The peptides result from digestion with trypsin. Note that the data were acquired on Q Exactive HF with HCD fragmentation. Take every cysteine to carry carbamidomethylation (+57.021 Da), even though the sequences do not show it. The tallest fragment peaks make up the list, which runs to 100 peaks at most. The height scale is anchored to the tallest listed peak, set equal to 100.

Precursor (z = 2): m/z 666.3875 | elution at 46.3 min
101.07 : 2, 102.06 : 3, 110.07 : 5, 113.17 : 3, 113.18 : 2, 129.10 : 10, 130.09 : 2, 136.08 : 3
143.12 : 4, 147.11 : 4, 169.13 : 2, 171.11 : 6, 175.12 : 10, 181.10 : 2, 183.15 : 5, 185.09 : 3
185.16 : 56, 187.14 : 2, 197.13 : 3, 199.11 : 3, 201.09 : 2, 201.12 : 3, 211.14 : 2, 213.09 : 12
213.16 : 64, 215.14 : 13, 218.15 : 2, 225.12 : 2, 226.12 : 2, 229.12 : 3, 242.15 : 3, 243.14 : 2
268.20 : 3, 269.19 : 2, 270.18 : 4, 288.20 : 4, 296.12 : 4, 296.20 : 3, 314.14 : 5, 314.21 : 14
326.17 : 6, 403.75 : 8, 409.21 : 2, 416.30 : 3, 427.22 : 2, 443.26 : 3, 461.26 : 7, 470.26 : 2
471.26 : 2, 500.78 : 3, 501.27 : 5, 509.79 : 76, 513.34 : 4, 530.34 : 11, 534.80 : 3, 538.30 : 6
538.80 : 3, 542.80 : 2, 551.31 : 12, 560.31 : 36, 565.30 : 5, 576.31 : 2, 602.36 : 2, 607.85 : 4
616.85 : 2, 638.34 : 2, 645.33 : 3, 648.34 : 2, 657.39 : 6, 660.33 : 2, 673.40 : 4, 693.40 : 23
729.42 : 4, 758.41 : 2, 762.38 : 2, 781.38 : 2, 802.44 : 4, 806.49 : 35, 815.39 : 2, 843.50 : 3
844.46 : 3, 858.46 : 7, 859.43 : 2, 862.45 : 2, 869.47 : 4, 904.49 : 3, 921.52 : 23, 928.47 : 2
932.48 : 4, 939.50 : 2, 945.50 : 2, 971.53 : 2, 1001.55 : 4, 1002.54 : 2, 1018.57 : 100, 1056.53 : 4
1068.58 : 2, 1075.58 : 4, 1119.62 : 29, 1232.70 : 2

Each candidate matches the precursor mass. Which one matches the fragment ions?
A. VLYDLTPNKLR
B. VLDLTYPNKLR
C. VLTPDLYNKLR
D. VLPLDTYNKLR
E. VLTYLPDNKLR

C, sequence VLTPDLYNKLR.

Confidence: confident
Assignments:
y1	175.12
y2	288.20
y3	416.30
y4	530.34
y5	693.40
y6	806.49
y6^2+	403.75
y7	921.52
y7^2+	461.26
y8	1018.57
y8^2+	509.79
y9	1119.62
y9^2+	560.31
y10	1232.70
y10^2+	616.85
b2	213.16
b3	314.21
b7	802.44
y7-NH3	904.49
y8-NH3	1001.55
y8-H2O^2+	500.78
y8-NH3^2+	501.27
y9-H2O^2+	551.31
y10-H2O^2+	607.85
b3-H2O	296.20
a2	185.16
parent-H2O^2+	657.39
internal TP-H2O	181.10
internal PD-CO	185.09
internal LT-CO	187.14
internal LT-H2O	197.13
internal TP	199.11
internal DL-CO	201.12
internal PD	213.09
internal LT	215.14
internal DL	229.12
internal NK	243.14
internal TPD-H2O	296.12
internal TPD	314.14
internal PDL	326.17
internal LTPD	427.22
imm Y	136.08
Likely interfering peptide: AVNKYGIGEPLESEPVVAK (3+, m/z 667.36): y1 147.11, b2 171.11, y2 218.15, y5 513.34, y7 729.42, y8 858.46, b9 932.48